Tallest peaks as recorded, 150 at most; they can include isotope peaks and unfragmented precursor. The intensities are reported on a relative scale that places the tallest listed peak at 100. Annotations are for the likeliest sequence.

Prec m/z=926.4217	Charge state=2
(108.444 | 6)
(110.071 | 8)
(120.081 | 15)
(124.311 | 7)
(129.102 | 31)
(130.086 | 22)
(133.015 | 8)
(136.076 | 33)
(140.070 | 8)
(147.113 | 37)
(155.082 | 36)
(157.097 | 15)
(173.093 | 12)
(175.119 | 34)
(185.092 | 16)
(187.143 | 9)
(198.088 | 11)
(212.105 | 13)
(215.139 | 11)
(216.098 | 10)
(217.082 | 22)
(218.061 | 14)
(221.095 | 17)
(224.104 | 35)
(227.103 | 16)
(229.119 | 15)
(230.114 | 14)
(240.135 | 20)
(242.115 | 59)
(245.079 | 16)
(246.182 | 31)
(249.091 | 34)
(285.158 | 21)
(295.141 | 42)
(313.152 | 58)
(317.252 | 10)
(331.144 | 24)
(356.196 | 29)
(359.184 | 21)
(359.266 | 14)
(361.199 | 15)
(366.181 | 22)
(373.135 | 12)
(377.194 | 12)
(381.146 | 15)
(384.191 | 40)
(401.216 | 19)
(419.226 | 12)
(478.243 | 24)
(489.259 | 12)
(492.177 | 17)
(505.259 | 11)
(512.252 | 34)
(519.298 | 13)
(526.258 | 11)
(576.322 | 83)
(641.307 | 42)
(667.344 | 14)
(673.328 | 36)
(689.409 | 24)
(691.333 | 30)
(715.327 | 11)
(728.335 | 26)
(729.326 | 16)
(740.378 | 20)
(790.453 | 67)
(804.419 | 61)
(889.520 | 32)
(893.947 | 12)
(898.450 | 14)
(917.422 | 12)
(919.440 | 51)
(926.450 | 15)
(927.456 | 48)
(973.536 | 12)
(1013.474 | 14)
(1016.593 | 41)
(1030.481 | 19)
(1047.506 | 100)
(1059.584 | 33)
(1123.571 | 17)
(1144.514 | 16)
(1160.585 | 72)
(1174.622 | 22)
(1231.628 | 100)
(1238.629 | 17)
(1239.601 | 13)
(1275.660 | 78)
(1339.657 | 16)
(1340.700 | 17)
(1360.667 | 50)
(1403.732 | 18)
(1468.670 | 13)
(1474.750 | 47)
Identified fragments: 1231.628 y9 | 1047.506 y7 | 1160.585 y8 | 804.419 y5 | 919.440 y6 | 1360.667 y10 | 175.119 y1 | 249.091 b2 | 691.333 y4 | 1030.481 y7-NH3 | 221.095 a2 | 492.177 b4 | 185.092 b2-CH4SO | 361.199 y2 | 917.422 p-H2O^2+ | 489.259 y3 | 373.135 internal-DQE
Plausible peptides:
  M[+15.9949]TDQEAIQDLW[+15.9949]QWR (prob. 50%)
  M[+15.9949]TDQEAIQDLWQW[+15.9949]R (prob. 25%)
The site of the modification is ambiguous.
Neutral mass: 1850.829 Da

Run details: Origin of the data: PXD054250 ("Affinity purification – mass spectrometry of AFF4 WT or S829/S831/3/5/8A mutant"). The sample material stems from Homo sapiens. Experimental condition: strain: HEK293T; material: cells; treatment: insulin; dose: 100 nM; time: 30 min; extract: anti-FLAG immunoprecipitation. Proteolytic enzyme: trypsin. Acquired on Orbitrap Fusion Lumos. Fragment m/z values are singly charged equivalents where a charge could be assigned, and as recorded otherwise.